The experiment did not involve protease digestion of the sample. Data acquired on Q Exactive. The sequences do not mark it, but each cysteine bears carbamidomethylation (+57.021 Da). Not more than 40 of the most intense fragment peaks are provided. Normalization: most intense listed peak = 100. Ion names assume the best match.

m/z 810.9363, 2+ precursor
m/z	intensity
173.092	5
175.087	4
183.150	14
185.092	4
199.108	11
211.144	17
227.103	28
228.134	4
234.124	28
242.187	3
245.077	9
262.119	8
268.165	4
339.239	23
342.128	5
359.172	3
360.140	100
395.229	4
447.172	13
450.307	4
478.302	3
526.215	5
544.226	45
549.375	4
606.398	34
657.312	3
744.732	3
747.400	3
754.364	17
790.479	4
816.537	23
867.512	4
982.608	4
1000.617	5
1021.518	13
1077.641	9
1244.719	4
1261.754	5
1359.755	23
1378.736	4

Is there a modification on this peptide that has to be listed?
None to report.

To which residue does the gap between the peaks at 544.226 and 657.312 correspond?
Delta = 113.086; match: leucine or isoleucine (L/I) (residue mass 113.084).

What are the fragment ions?
183.150	int(PL-CO)
185.092	int(PS)
199.108	int(PE-CO)
211.144	int(PL)
227.103	int(PE)
234.124	a2
242.187	int(LK)
245.077	y2-H2O
262.119	b2
268.165	int(PGI)
339.239	int(PLK)
342.128	y3-H2O
359.172	b3
360.140	y3
395.229	int(PLPS)
447.172	y4
478.302	int(PGIPL)
526.215	y5-H2O
544.226	y5
606.398	int(PLKPGI)
657.312	y6
754.364	y7
867.512	b8
1021.518	y10
1077.641	b10
1359.755	y13

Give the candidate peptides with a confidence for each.
NFPLKPGIPLPSPED (prob. 99%)

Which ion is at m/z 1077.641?
mz=1077.641; ion=b10; description=the first 10 residues (NFPLKPGIPL), charge 1+

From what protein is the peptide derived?
1-phosphatidylinositol 4,5-bisphosphate phosphodiesterase beta-2 (Plcb2, A3KGF7, Mus musculus), residues 439 to 453.

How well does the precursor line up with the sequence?
The m/z should be 810.9352 in theory, so the error is +1.3 ppm.